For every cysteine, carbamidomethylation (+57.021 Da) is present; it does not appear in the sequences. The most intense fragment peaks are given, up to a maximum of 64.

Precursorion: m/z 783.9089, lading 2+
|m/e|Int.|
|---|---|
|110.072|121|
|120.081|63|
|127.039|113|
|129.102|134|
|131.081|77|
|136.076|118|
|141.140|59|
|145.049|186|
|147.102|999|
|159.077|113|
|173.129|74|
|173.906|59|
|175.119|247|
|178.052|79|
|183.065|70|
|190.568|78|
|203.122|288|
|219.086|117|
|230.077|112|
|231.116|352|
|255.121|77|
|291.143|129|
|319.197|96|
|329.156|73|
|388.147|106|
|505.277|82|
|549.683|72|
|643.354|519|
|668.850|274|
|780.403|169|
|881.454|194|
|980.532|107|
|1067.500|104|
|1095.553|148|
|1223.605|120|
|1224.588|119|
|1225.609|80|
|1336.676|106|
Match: MVLGADVTHPTGAAAR
Confidence: 99%
Alternative assignments: nothing close
Mods: none | Calculated monoisotopic mass: 1565.7984 Da | Intensity explained: 47%
Annotated peaks:
175.12,y1+
643.35,y7+
780.40,y8+
881.45,y9+
980.53,y10+
1095.55,y11+
1223.61,y13+
1336.68,y14+
668.85,y14++
231.12,b2+
203.12,a2+
131.08,int. TG-CO
159.08,int. TG
110.07,immonium H

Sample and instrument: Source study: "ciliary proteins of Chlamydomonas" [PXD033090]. Species: Chlamydomonas reinhardtii. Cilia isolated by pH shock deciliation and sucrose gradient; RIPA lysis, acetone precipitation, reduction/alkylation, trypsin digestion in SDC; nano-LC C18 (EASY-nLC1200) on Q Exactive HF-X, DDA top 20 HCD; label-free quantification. Sample details: strain: 21gr (CC-1690, mt+); genotype: wild type; material: cilia. Cleaved with trypsin. The data were collected using HCD fragmentation.